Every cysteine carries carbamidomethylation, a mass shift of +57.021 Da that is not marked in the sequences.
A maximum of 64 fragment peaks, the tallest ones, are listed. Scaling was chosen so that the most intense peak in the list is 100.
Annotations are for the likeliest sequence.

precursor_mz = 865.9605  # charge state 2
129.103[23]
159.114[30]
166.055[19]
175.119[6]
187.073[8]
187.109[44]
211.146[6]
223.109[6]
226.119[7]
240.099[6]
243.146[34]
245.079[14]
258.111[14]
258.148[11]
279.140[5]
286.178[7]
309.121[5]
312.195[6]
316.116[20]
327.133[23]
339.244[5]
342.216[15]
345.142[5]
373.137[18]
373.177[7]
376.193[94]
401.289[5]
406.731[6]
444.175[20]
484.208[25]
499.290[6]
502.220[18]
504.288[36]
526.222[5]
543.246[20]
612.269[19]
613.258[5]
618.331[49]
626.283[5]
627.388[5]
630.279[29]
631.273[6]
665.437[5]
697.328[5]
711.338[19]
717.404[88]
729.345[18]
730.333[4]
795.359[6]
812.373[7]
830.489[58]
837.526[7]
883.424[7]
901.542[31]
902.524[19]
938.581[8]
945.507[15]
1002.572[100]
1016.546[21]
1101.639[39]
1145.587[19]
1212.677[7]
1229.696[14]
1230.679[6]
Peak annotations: 166.055 y1 | 279.140 y2 | 376.193 y3 | 504.288 y4 | 618.331 y5 | 717.404 y6 | 830.489 y7 | 1002.572 y9 | 1101.639 y10 | 1229.696 y11 | 187.109 b2 | 258.148 b3 | 373.177 b4 | 502.220 b5 | 630.279 b6 | 729.345 b7 | 312.195 y3-CH4SO | 837.526 y8-CH4SO | 1212.677 y11-NH3 | 484.208 b5-H2O | 612.269 b6-H2O | 613.258 b6-NH3 | 711.338 b7-H2O | 812.373 b8-H2O | 883.424 b9-H2O | 159.114 a2 | 187.073 int AD | 211.146 int PL | 240.099 int EQ-H2O | 243.146 int NK | 245.079 int DE | 258.111 int EQ | 286.178 int TAI | 316.116 int ADE | 339.244 int KPL | 342.216 int VNK | 373.137 int DEQ | 444.175 int ADEQ
Candidate: SVADEQVTAIVNKPLM(ox), probability 0.99
Elemental formula: C74H127N19O26S
Precursor error: +8.3 ppm
Bonds covered: 13 of 15
Order not fixed by the main ion series: S1-V2, T8-A9

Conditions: Sampled organism(s): Homo sapiens. Fragmentation technique: HCD.